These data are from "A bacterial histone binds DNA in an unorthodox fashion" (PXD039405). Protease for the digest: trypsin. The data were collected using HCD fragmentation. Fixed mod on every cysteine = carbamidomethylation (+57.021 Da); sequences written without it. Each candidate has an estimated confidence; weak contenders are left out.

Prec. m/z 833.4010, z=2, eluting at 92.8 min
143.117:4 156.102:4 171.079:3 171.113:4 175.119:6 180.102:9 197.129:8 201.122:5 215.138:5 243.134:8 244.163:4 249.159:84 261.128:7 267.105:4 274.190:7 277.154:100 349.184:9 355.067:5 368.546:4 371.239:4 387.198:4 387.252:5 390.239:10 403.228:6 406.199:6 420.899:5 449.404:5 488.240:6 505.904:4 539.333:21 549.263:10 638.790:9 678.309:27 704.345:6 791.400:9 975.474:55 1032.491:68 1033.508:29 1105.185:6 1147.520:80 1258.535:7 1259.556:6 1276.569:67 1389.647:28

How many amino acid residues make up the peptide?
15 residues.

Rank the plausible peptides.
IYIEN(deam)GPSIEAESSR (99%)

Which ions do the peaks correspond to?
175.119 [y1], 201.122 [SI internal], 215.138 [IE-CO internal], 243.134 [IE internal], 249.159 [a2], 277.154 [b2], 349.184 [y3], 387.198 [y7-H2O^2], 390.239 [b3], 406.199 [YIE internal], 488.240 [y9^2], 549.263 [y5], 638.790 [y12^2], 678.309 [y6], 975.474 [y9], 1032.491 [y10], 1147.520 [y11], 1276.569 [y12], 1389.647 [y13]

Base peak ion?
Assignment for m/z 277.154: b2, i.e. the first 2 residues (IY), charge 1+.

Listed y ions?
y1, y3, y5, y6, y9, y10, y11, y12 and y13.